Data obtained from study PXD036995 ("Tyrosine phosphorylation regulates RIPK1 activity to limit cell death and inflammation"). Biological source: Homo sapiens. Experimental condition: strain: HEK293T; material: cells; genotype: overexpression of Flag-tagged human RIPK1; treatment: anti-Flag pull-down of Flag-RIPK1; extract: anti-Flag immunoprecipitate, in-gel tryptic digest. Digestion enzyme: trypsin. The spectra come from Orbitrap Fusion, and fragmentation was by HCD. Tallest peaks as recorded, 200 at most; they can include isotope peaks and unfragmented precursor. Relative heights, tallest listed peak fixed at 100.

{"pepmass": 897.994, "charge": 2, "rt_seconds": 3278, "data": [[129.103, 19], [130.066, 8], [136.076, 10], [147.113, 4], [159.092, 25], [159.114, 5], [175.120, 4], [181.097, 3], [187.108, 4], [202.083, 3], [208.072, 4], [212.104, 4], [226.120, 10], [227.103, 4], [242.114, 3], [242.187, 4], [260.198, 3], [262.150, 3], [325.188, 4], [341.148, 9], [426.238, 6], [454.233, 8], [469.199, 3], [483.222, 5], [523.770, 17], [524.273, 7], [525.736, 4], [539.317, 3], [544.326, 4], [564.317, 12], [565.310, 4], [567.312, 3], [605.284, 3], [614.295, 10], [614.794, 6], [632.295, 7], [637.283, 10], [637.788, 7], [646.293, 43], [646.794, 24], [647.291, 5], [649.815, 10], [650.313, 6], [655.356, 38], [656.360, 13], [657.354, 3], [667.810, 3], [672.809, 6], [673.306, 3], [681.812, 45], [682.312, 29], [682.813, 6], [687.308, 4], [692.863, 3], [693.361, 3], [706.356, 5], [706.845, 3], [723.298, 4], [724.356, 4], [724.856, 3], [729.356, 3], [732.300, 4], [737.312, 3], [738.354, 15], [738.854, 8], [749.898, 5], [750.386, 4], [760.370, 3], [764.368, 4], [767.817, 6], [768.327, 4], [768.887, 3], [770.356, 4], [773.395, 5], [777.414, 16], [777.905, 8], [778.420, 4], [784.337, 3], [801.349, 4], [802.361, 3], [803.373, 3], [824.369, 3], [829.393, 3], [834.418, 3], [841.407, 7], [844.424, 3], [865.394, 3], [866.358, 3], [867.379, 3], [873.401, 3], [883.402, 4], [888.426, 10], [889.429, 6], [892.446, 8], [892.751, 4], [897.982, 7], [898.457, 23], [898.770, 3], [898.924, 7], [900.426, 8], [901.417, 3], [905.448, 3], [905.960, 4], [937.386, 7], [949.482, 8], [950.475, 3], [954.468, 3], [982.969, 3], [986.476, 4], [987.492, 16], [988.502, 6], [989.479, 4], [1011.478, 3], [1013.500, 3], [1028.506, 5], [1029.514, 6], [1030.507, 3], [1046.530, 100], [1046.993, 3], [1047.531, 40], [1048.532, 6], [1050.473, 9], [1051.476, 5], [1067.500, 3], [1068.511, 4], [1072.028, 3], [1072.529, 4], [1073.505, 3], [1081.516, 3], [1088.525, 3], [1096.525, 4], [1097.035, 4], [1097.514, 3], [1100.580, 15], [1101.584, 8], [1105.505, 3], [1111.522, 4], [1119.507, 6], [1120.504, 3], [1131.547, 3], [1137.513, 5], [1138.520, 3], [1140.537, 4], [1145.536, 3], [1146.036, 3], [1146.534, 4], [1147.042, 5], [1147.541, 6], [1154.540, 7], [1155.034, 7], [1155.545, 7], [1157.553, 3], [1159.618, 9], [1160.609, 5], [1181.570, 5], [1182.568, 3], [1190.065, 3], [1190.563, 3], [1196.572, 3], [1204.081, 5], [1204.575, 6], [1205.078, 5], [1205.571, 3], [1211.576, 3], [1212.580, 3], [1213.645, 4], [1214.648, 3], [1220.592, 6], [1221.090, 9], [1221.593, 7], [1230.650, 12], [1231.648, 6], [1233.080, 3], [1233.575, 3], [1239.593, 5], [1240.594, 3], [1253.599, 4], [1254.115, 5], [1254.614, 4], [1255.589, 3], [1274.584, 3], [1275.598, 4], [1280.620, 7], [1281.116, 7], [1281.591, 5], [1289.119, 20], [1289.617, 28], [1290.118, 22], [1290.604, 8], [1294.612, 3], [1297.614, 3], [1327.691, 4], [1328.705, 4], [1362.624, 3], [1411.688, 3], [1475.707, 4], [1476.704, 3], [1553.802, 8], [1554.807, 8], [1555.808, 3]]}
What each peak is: 655.356 y11-H2O^2, 129.103 y1-H2O, 777.414 y13^2, 987.492 y8, 1100.580 y9, 564.317 b5-H2O, 888.426 y7, 1553.802 y13, 1554.807 y13 isotope, 1101.584 y9 isotope, 988.502 y8 isotope, 889.429 y7 isotope, 773.395 y6, 147.113 y1, 544.326 y4, 1328.705 y11 isotope, 1213.645 y10, 1327.691 y11, 242.187 b2, 1214.648 y10 isotope, 1555.808 y13 2nd isotope, 768.887 y13-NH3^2, 260.198 y2
Shortlist:
#1 LKPENILVDNDFHIK - confident, 99%
Mods: none; Molecular formula: C82H131N21O24; Bond coverage: 10 of 14; Taxon: Homo sapiens; Neutral mass: 1793.973 Da; Cleavage: one end was not made by the enzyme; Residues the ladder does not order: L1-K2, P3-E4, N10-D11, F12-H13